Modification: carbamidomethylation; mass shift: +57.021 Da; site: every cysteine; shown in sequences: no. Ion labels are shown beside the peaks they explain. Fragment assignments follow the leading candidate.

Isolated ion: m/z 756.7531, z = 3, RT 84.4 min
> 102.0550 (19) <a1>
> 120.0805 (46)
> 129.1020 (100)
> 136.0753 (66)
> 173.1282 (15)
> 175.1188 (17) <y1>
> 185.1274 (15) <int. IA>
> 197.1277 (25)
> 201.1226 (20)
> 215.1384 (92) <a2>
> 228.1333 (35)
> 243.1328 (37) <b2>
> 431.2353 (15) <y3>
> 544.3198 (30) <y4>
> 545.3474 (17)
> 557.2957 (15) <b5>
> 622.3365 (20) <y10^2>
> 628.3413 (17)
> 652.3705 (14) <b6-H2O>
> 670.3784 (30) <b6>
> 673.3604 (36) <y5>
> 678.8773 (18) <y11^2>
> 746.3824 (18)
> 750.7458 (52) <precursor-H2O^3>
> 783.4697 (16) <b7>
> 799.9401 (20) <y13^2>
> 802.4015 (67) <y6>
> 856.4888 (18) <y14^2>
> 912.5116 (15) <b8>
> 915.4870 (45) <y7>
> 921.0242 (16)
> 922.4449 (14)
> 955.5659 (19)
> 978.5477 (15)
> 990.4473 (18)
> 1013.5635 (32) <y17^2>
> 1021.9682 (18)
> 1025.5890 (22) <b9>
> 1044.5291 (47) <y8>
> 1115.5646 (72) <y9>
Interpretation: EIADKLIELKAEIEELQQR (very strong)
Modified residues: none
Theoretical neutral mass: 2267.2373 Da
Share of listed intensity explained: 62%
Source protein: Transcription factor E2F4 (E2F4, Q16254)
Residues: 92-110
Measured neutral mass: 2267.237 Da

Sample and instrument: The analysed material came from Homo sapiens. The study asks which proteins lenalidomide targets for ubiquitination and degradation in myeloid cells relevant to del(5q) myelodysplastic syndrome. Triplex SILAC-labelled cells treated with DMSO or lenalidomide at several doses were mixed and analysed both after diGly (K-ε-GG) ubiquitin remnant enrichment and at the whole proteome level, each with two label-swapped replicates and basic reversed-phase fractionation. For digestion, trypsin was used. Peptide fragmentation: HCD.